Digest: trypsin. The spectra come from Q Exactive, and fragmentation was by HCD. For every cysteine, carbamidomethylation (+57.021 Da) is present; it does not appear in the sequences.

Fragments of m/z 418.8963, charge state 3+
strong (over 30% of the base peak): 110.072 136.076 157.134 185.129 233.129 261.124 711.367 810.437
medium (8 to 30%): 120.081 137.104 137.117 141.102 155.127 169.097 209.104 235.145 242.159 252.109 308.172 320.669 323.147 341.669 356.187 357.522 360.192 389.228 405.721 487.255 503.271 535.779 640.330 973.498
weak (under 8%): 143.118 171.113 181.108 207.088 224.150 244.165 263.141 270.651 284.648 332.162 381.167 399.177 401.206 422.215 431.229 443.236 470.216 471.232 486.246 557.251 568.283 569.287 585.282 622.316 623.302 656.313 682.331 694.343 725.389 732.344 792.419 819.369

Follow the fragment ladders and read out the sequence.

The precursor sits at m/z 418.8963 with charge 3+, so the neutral mass is 1253.667 Da.

In the y series, reading runs from the C-terminus and begins at water plus a proton (19.018):
y1 155.127: +136.109 = K(+8.01)
y2 242.159: +87.032 = S
y3 389.228: +147.069 = F
y4 503.271: +114.043 = N
y5 640.330: +137.059 = H
y6 711.367: +71.037 = A
y7 810.437: +99.070 = V
y8 973.498: +163.061 = Y
From the end of the y ladder to the whole peptide (MH+): 281.18 = a stretch that the mass alone does not identify

So far the sequence reads [281.18]YVAHNFSK[+8.0142], with masses in place of the unread parts.

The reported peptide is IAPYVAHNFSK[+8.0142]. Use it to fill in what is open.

IAP accounts for the 281.18 gap (calc. 281.174).
Calculated mass 1253.665 Da; observed 1253.667 Da.

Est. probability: 0.99
Peak labels: 155.127 y1; 242.159 y2; 389.228 y3; 503.271 y4; 640.330 y5; 320.669 y5^2; 711.367 y6; 356.187 y6^2; 810.437 y7; 405.721 y7^2; 973.498 y8; 487.255 y8^2; 535.779 y9^2; 357.522 y9^3; 185.129 b2; 137.117 y1-18; 224.150 y2-18; 486.246 y4-17; 622.316 y5-18; 623.302 y5-17; 694.343 y6-17; 792.419 y7-18; 157.134 a2; 141.102 internal AP-28; 143.118 internal VA-28; 169.097 internal AP; 171.113 internal VA; 181.108 internal AH-28; 209.104 internal AH; 233.129 internal PY-28; 235.145 internal YV-28; 252.109 internal HN; 261.124 internal PY; 263.141 internal YV; 308.172 internal VAH; 323.147 internal AHN; 332.162 internal APY; 360.192 internal PYV; 399.177 internal HNF; 422.215 internal VAHN; 431.229 internal APYV; 470.216 internal AHNF; 471.232 internal YVAH; 682.331 internal PYVAHN; 110.072 imm. H; 120.081 imm. F; 136.076 imm. Y